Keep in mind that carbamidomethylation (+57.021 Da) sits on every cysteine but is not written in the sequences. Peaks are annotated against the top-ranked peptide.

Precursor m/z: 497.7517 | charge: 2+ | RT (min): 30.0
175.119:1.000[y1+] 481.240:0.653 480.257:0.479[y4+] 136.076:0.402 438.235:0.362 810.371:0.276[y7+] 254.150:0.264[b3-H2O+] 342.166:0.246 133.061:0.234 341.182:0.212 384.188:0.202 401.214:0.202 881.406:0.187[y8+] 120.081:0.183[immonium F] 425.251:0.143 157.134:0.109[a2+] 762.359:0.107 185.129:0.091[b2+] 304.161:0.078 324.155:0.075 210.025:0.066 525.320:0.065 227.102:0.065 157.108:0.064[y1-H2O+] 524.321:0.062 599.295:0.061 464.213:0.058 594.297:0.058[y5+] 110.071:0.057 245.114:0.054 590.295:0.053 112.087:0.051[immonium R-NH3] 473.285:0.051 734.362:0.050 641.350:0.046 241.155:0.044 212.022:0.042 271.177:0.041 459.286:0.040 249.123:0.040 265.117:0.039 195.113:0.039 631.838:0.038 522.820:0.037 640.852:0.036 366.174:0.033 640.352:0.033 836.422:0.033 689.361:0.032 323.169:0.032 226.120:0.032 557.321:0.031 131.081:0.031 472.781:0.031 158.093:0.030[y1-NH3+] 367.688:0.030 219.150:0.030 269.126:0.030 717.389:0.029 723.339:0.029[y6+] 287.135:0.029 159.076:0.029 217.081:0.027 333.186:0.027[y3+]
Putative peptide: IASENFASR
Certainty: high, 99%
Other candidates: none
Calculated mass: 993.4880 Da; Bond coverage: 7 of 8; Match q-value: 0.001; From protein: Serine hydroxymethyltransferase, cytosolic (SHMT1, P34896); Location: 51-59; Taxon: Homo sapiens; Termini: one end was not made by the enzyme; Order taken from the database: A7-S8

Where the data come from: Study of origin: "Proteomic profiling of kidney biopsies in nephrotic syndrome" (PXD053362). The sample originates from Homo sapiens. Recorded for this sample: material: laser-microdissected kidney biopsy tissue (FFPE); clinical group: idiopathic nephrotic syndrome. Protein digestion was performed with trypsin. Instrument: Orbitrap Exploris 480 (fragmentation by HCD).